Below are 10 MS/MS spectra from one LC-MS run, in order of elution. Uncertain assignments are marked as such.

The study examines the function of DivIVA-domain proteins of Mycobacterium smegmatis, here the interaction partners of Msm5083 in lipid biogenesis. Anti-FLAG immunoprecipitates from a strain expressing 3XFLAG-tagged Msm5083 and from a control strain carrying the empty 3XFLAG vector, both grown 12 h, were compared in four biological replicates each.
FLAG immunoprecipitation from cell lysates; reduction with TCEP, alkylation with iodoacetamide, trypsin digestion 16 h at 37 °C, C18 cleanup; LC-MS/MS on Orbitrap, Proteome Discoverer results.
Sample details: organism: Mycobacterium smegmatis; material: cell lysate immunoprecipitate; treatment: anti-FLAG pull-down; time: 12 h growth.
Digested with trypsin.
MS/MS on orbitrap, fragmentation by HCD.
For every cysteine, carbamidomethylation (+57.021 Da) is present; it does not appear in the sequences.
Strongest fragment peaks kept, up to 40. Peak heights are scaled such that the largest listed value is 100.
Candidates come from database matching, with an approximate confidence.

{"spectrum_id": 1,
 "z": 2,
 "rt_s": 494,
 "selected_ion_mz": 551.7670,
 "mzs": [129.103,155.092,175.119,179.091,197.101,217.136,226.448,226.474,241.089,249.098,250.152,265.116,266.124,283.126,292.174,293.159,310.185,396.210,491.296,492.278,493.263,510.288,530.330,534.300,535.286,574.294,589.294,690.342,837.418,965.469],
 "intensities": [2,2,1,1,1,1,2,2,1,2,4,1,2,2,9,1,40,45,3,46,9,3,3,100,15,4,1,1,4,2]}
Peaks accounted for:
- 175.119: y1
- 249.098: b2-NH3
- 266.124: b2
- 589.294: y5
- 690.342: y6
- 837.418: y7
- 965.469: y8
Call: HQFTGEEVR (0.90)

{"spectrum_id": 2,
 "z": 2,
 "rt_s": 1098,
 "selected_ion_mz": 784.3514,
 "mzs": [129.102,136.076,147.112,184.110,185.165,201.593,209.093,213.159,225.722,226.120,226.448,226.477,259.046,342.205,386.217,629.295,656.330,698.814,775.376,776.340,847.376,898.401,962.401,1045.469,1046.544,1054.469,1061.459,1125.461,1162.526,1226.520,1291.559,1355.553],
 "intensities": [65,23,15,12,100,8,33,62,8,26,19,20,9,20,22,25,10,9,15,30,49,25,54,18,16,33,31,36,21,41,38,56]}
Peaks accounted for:
- 136.076: imm Y
- 185.165: a2
- 213.159: b2
- 342.205: b3
- 386.217: y4
- 629.295: y6
- 776.340: y7
- 847.376: y8
- 898.401: y9-CH4SO
- 962.401: y9
- 1125.461: y10
- 1226.520: y11
- 1291.559: y12-CH4SO
- 1355.553: y12
Call: IVETYDAM[Oxidation]NEGGPR (0.90)

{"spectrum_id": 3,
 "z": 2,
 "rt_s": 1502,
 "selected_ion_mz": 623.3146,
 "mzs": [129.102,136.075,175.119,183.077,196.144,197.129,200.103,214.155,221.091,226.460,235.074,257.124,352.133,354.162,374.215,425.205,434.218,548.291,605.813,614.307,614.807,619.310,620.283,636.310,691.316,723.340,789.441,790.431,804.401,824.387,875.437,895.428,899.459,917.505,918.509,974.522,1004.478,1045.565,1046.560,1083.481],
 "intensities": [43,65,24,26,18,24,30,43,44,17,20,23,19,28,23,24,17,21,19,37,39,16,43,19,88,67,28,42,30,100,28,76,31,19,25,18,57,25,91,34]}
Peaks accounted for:
- 175.119: y1
- 214.155: a2
- 354.162: b3-NH3
- 425.205: b4-NH3
- 434.218: y4
- 614.307: prec-H2O++
- 614.807: prec-NH3++
- 620.283: y6
- 691.316: y7
- 804.401: y8
- 875.437: y9
- 1004.478: y10
Call: QIEAIAGEGAMR (0.99)
Likely co-fragmented peptide: YGMATSFDQAR [z=2] - b2 221.091, b3 352.133, y3 374.215, y5 636.310, y6 723.340, y7 824.387, y8 895.428, y10 1083.481

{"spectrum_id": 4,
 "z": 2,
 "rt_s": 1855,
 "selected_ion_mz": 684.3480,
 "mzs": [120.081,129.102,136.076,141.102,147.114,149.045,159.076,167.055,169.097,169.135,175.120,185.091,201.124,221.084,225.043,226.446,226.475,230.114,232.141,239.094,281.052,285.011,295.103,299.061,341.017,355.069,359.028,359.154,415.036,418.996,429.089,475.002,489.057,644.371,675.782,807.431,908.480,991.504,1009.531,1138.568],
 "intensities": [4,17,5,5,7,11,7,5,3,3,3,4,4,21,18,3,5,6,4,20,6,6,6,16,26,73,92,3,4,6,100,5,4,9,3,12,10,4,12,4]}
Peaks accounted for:
- 136.076: imm Y
- 159.076: b2
- 175.120: y1
- 230.114: b3
- 232.141: y2
- 359.154: b4
- 644.371: y6
- 807.431: y7
- 908.480: y8
- 991.504: y9-H2O
- 1009.531: y9
- 1138.568: y10
Call: TGAETTYGELIGR (0.90)

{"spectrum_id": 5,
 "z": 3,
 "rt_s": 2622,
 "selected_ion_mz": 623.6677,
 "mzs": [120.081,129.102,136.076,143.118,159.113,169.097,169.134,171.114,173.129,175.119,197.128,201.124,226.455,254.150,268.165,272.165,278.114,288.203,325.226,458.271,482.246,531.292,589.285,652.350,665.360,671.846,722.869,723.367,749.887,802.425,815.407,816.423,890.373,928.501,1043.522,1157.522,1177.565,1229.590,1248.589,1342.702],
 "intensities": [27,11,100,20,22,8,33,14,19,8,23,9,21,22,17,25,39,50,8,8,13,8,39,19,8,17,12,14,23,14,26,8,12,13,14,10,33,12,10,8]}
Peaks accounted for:
- 136.076: imm Y
- 143.118: a2
- 169.134: internal-VP-CO
- 171.114: b2
- 173.129: internal-TV-CO
- 175.119: y1
- 197.128: internal-VP
- 201.124: internal-TV
- 254.150: b3-H2O
- 272.165: b3
- 458.271: y4
- 652.350: y6
- 671.846: y12++
- 749.887: b15++
- 815.407: y7
- 928.501: y8
- 1043.522: y9
- 1229.590: y11
Call: GLTVGVLDADIYGHSVPR (0.99)

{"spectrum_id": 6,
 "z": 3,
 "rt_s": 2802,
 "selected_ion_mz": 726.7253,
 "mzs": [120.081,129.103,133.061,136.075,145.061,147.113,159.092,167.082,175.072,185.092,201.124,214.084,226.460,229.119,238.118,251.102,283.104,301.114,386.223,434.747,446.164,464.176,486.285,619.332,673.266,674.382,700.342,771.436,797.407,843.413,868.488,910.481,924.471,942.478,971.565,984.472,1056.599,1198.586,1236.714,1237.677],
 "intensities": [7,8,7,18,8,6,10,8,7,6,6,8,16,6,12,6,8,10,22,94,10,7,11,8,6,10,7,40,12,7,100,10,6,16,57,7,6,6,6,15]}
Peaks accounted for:
- 167.082: internal-PS-H2O
- 185.092: internal-PS
- 201.124: a2
- 229.119: b2
- 386.223: y7++
- 434.747: y8++
- 674.382: y6
- 771.436: y7
- 868.488: y8
- 924.471: b9-H2O
- 942.478: b9
Call: VEAGLETLEPSALPPGEVTIR (0.90)

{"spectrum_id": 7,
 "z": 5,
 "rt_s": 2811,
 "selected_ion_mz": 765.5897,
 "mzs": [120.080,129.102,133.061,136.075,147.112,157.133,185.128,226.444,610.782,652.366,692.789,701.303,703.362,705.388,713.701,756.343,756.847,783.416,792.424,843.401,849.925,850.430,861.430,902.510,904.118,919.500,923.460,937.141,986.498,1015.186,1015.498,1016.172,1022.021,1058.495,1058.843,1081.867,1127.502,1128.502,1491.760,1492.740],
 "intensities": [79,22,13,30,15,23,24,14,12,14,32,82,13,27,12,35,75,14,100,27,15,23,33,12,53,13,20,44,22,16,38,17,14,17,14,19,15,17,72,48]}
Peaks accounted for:
- 120.080: imm F
- 129.102: y1-H2O
- 147.112: y1
- 157.133: a2
- 185.128: b2
- 652.366: b7
- 705.388: y6
- 713.701: y19+++
- 783.416: y14-H2O++
- 792.424: y14++
- 843.401: b16++
- 849.925: y15++
- 850.430: b9-H2O
- 902.510: y8-NH3
- 904.118: y24+++
- 923.460: y16++
- 937.141: y25+++
- 1015.186: y27+++
- 1015.498: b10
- 1081.867: y29+++
Call: LAEGPIAESFVEGDRNPPVFDPETHTVTLPEGFKK (0.90)

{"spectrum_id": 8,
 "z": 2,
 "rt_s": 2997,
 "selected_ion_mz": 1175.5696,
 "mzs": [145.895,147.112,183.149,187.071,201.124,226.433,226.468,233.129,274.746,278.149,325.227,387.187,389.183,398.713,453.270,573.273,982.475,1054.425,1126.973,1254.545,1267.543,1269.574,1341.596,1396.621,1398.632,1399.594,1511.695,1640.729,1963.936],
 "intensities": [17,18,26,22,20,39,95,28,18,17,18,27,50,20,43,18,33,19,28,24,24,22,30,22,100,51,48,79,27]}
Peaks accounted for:
- 147.112: y1
- 201.124: b2
- 387.187: b4
- 453.270: internal-EPII
- 982.475: y19++
- 1054.425: y10
- 1254.545: y12
- 1341.596: y13
- 1511.695: y15
- 1640.729: y16
- 1963.936: y19
Call: SLGEPIIELGSTVDDAAGEAYDK (0.90)

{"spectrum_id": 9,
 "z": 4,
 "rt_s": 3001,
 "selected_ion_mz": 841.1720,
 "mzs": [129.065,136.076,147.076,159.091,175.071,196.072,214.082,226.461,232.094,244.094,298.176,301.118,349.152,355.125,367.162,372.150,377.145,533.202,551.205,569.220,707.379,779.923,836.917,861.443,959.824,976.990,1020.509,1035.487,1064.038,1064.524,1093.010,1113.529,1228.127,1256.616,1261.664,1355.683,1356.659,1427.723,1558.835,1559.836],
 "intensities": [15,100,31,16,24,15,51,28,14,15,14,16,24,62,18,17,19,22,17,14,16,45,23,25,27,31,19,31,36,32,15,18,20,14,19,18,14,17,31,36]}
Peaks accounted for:
- 136.076: imm Y
- 244.094: b2
- 298.176: y5++
- 355.125: b3-NH3
- 372.150: b3
- 377.145: internal-NFD
- 836.917: prec-NH3++++
- 959.824: y27+++
- 1228.127: y23++
- 1256.616: y11
- 1355.683: y12
Call: QDQLPSTHPVAADIPDLHAVEVNFDGITYAK (0.60)

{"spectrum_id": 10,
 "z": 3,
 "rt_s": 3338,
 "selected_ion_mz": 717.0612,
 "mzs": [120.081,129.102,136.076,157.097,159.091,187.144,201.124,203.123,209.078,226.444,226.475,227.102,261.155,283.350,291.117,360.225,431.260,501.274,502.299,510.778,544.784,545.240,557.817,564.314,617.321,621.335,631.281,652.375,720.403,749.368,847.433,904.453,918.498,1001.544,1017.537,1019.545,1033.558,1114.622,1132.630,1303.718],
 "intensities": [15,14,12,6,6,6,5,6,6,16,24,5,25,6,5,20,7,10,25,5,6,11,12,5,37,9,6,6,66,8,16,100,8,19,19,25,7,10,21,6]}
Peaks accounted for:
- 129.102: a2
- 157.097: b2
- 261.155: y3
- 360.225: y4
- 431.260: y5
- 501.274: b10-H2O++
- 502.299: y6
- 557.817: b11-H2O++
- 617.321: y7
- 621.335: b6
- 720.403: b7
- 847.433: y9
- 904.453: y10
- 918.498: b9
- 1001.544: b10-H2O
- 1017.537: y11
- 1019.545: b10
- 1114.622: b11-H2O
- 1132.630: b11
Call: GVDIVHVPTTLLGMVDAAVGGK (0.99)